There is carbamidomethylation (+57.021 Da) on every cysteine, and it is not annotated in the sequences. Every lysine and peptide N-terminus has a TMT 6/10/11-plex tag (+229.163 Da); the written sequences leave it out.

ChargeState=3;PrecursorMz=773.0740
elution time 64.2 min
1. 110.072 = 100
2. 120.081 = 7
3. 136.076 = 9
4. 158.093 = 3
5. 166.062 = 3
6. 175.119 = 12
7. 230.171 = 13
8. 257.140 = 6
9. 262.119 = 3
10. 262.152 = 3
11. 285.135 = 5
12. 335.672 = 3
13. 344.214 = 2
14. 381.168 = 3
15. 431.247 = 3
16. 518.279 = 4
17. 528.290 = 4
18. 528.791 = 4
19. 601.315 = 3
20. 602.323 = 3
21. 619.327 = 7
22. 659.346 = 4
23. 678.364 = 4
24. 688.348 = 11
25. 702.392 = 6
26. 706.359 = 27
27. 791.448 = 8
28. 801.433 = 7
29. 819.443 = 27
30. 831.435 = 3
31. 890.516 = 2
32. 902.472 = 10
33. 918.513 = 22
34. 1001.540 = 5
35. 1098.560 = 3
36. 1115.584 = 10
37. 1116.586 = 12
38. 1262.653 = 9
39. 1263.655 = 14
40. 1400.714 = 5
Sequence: NSSTSLVHFNVAENNLVSR (confidence 99%)
Molecular formula: C96[13C]4H162N29[15N]O33
Calculated mass: 2316.2025 Da
Mass error: -1.0 ppm
Share of listed intensity explained: 93%
Observed mass: 2316.200 Da
Peak identities:
1. 110.072 = 100 = Imm-H
2. 120.081 = 7 = Imm-F
3. 136.076 = 9 = n/a
4. 158.093 = 3 = y1-NH3
5. 166.062 = 3 = n/a
6. 175.119 = 12 = y1
7. 230.171 = 13 = intact tag
8. 257.140 = 6 = internal HF-CO
9. 262.119 = 3 = internal FN
10. 262.152 = 3 = y2
11. 285.135 = 5 = internal HF
12. 335.672 = 3 = n/a
13. 344.214 = 2 = b1
14. 381.168 = 3 = n/a
15. 431.247 = 3 = b2
16. 518.279 = 4 = b3
17. 528.290 = 4 = b8^2+
18. 528.791 = 4 = b8^2+ isotope
19. 601.315 = 3 = b4-H2O
20. 602.323 = 3 = n/a
21. 619.327 = 7 = b4
22. 659.346 = 4 = n/a
23. 678.364 = 4 = a5
24. 688.348 = 11 = b5-H2O
25. 702.392 = 6 = y6
26. 706.359 = 27 = b5
27. 791.448 = 8 = a6
28. 801.433 = 7 = b6-H2O
29. 819.443 = 27 = b6
30. 831.435 = 3 = y7
31. 890.516 = 2 = a7
32. 902.472 = 10 = y8
33. 918.513 = 22 = b7
34. 1001.540 = 5 = y9
35. 1098.560 = 3 = y10-NH3
36. 1115.584 = 10 = y10
37. 1116.586 = 12 = y10 isotope
38. 1262.653 = 9 = y11
39. 1263.655 = 14 = y11 isotope
40. 1400.714 = 5 = n/a

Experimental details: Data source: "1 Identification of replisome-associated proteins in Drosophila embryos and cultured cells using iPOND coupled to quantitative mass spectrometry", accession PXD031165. Species of origin: Drosophila melanogaster. Recorded for this sample: extract: iPOND streptavidin pull-down of EdU-labelled nascent chromatin; multiplexed conditions: EdU pulse and thymidine chase replicates. Digestion of the proteins employed trypsin. The peptide ions were fragmented by HCD.